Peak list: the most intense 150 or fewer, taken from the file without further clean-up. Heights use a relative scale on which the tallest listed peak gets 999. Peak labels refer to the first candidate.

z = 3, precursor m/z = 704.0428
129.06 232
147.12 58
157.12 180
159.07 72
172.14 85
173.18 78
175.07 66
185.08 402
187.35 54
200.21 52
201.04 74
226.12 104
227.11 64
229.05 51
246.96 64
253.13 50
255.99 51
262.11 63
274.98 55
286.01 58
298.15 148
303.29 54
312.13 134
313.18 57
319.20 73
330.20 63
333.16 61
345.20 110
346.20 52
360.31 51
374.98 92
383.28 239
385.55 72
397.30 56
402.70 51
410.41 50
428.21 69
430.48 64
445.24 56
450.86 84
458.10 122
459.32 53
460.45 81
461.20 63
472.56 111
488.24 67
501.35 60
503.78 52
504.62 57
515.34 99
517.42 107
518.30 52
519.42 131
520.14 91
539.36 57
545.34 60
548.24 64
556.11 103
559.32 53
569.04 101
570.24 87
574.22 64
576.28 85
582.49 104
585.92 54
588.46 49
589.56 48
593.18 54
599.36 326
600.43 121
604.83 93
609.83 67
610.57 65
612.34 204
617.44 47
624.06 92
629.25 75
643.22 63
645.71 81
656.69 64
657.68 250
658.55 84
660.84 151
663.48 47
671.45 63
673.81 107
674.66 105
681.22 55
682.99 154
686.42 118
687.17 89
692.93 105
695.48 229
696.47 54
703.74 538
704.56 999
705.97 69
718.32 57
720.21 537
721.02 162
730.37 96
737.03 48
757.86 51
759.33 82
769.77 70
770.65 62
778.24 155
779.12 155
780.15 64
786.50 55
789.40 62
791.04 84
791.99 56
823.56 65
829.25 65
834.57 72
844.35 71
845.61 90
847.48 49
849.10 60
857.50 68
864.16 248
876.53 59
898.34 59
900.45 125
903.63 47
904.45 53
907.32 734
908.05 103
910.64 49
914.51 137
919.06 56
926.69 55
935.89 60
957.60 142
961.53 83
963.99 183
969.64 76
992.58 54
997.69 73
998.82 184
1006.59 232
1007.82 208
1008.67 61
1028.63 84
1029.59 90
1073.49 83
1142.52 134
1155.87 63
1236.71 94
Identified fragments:
y1	175.07
y3	345.20
y6	657.68
y8	900.45
y9	957.60
y10	1028.63
y13^2+	671.45
y14^2+	720.21
y18^2+	907.32
b2	185.08
b3	298.15
b10	969.64
b6-H2O	539.36
a2 or y1-H2O	157.12
y6 isotope	658.55
Suggested sequence: LAISGDDPSLLAGQDPSKVAR
Reliability: 99%
Modified residues: none
Formula: C90H152N26O32
Theoretical neutral mass: 2109.1066 Da
Mass error: -0.0 ppm
Matched intensity: 19%
Bonds covered: 11 of 20
Order not shown by the fragments: L1-A2, S4-D7, S9-L10, Q14-D15, P16-K18, V19-A20

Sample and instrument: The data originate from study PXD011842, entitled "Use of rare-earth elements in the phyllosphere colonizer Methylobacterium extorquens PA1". Organism of origin: Methylorubrum extorquens PA1. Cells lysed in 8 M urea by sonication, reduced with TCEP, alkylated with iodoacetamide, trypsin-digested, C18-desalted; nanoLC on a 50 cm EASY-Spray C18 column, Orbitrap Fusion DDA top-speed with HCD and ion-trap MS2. Conditions of this sample: strain: PA1; material: bacterial cells. The proteins were cleaved with trypsin. Instrument: Orbitrap Fusion, HCD. Fragment masses are of low resolution, good to about 0.5 m/z.